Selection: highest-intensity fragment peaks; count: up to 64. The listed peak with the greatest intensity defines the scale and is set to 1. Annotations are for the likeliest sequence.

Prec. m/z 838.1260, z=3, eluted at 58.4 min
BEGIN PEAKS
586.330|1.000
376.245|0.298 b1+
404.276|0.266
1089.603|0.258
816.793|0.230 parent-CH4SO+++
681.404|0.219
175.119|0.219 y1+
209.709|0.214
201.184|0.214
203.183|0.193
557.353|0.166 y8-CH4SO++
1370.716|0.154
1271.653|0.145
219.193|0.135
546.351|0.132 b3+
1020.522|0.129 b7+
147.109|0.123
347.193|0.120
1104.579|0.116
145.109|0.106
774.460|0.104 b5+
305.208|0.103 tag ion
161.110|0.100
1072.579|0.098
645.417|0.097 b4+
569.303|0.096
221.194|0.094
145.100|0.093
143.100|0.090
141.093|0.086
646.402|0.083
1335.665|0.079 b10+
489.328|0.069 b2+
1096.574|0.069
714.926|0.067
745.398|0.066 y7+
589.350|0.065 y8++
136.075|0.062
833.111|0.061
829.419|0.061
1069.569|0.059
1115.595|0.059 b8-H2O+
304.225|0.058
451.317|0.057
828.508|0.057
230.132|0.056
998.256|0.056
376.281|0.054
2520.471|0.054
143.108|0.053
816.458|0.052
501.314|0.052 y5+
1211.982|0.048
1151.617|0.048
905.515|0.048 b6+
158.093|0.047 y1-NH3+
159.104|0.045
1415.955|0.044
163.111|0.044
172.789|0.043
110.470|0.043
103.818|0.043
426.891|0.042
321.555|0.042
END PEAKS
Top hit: (+304.21)-ALGVEMDLSDK(+304.21)PM(+15.99)GLGVR (confidence 99%)
PTMs: an iTRAQ 8-plex tag on the N-terminus, an iTRAQ 8-plex tag on K11 and oxidation on M13
Formula: C94[13C]14H186N28[15N]2O33S2
Theoretical neutral mass: 2511.3650 Da
Backbone bonds with an ion: 11 of 17
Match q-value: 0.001
Precursor neutral mass: 2511.356 Da
Order taken from the database: L8-D10, P12-M13, G14-V17
Probable co-eluting peptide: (+304.21)-VLESLGADPSNIR, 2+, precursor 837.97. Ions: 586.330 [y5+], 646.402 [b3+], 1089.603 [b8+], 1271.653 [y12+]

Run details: The sample is from Triticum aestivum. Cleaved with trypsin. Instrument | Q Exactive HF.